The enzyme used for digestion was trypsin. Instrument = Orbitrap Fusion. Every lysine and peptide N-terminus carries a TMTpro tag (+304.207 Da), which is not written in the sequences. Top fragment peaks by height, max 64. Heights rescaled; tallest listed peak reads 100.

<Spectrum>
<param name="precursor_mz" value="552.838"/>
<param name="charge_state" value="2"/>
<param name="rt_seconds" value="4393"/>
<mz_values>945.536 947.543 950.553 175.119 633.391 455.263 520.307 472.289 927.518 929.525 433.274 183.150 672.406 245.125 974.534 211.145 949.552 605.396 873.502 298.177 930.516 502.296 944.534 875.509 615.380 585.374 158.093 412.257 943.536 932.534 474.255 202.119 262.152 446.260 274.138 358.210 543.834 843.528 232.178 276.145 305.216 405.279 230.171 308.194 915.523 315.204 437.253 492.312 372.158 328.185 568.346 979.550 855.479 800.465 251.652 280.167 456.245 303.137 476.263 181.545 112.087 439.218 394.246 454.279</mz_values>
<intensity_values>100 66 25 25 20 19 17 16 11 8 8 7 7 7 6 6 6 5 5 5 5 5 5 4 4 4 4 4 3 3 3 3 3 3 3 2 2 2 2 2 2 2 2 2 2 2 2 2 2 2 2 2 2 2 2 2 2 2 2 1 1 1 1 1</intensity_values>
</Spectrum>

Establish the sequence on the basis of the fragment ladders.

At charge 2+, a precursor m/z of 552.838 gives a neutral mass of 1103.661 Da.

y series, read from the C-terminus, starting from water plus a proton (19.018):
y1 175.119: +156.101 = R
y2 262.152: +87.033 = S
y4 472.289: +210.137 = perhaps L/I + P (order unknown)
y5 585.374: +113.085 = L/I
y6 672.406: +87.032 = S
Subtracting the last y ion from MH+: 432.26 = Q with the terminal +304.21

Series: b; read from: N-terminus; start: a proton (1.007):
b1 433.274: +432.267 = Q with the terminal +304.21
b2 520.307: +87.033 = S
b3 633.391: +113.084 = L/I
b5 843.528: +210.137 = perhaps L/I + P (order unknown)
Subtracting water and the last b ion from MH+: 243.13 = perhaps R + S (order unknown)

These steps get as far as QSL[210.137]SR, leaving the gaps open. Each L may be isoleucine.

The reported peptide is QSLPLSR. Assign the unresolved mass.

210.137 Da is PL, whose residues add up to 210.137.
The whole peptide comes to 1103.662 Da, against 1103.661 measured.

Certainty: 0.99
Fragment ions: 112.087 [immonium R-NH3] | 158.093 [y1-NH3] | 175.119 [y1] | 245.125 [y2-NH3] | 262.152 [y2] | 280.167 [int SLP-H2O] | 298.177 [int SLP] | 305.216 [intact tag] | 358.210 [y3-NH3] | 405.279 [a1] | 433.274 [b1] | 454.279 [y4-H2O] | 455.263 [y4-NH3] | 472.289 [y4] | 492.312 [a2] | 502.296 [b2-H2O] | 520.307 [b2] | 543.834 [p-H2O++] | 568.346 [y5-NH3] | 585.374 [y5] | 605.396 [a3] | 615.380 [b3-H2O] | 633.391 [b3] | 672.406 [y6] | 843.528 [b5]